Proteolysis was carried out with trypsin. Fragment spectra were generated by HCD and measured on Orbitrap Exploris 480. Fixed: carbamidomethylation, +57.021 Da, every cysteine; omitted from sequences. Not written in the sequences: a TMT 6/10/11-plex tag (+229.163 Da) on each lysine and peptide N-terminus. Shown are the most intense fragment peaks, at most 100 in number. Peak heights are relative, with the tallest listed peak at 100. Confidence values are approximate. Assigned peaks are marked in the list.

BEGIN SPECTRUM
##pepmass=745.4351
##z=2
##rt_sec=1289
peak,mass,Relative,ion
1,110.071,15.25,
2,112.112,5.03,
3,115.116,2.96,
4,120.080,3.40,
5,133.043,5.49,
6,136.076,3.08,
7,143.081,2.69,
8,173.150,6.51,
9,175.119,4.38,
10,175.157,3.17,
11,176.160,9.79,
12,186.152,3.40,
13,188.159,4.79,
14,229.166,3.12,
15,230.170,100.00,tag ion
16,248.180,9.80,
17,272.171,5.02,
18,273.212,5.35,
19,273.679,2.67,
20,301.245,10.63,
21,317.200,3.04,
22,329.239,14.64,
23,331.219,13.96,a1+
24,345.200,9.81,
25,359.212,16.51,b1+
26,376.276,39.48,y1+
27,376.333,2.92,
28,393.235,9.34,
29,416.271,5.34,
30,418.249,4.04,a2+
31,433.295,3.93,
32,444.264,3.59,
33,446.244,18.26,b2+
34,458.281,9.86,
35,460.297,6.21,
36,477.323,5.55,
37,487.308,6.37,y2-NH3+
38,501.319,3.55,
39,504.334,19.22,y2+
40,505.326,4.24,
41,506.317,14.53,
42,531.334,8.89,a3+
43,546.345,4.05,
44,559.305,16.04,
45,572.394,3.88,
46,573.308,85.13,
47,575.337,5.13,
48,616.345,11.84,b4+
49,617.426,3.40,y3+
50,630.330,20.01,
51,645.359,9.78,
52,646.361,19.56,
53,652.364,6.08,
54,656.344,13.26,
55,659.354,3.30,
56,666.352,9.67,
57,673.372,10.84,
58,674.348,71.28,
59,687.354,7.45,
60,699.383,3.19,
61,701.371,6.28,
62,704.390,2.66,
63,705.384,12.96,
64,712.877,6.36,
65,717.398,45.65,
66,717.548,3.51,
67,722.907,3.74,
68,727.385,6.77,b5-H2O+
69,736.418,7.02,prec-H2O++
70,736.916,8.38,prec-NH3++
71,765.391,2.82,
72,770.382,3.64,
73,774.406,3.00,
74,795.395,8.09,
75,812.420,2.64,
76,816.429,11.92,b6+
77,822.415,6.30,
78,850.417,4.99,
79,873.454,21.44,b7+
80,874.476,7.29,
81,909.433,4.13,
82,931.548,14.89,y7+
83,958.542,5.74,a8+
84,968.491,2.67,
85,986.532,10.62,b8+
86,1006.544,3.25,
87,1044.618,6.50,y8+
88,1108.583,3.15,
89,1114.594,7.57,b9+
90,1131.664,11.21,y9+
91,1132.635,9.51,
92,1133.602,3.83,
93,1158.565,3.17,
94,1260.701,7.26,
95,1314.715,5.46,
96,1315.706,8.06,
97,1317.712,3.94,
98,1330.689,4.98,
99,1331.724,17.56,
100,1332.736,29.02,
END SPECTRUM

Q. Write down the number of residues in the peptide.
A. Its length is 10 residues.

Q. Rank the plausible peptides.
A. ESLGEAGIQK - 0.99